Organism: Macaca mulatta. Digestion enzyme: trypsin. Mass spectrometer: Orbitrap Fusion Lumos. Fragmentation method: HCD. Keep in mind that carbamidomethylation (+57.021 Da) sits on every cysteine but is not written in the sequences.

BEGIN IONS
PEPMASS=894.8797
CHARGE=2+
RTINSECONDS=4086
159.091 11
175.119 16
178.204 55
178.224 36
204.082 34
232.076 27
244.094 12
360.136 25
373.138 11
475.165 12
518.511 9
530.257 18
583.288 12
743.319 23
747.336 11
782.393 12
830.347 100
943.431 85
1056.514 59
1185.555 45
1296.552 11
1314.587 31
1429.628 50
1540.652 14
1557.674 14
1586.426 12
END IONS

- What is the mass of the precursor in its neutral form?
  1787.745 Da, which is the difference m/z − 1.00728 multiplied by 2.

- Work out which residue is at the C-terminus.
  Arginine (R)

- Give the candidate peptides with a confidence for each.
  CAQDEELLSCSSFSR - 99%

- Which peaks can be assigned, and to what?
  175.119: y1, 204.082: a2, 232.076: b2, 244.094: QD internal, 360.136: b3, 373.138: QDE internal, 475.165: b4, 583.288: y5, 743.319: y6, 830.347: y7, 943.431: y8, 1056.514: y9, 1185.555: y10, 1314.587: y11, 1429.628: y12, 1540.652: y13-NH3, 1557.674: y13

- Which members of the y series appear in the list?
  y1, y5, y6, y7, y8, y9, y10, y11, y12 and y13.

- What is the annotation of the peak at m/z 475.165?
  At m/z 475.165: b4, corresponding to the first 4 residues (CAQD), charge 1+.

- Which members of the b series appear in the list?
  b2, b3 and b4.

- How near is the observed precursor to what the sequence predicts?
  m/z calculated: 894.8800. Resulting error: -0.3 ppm.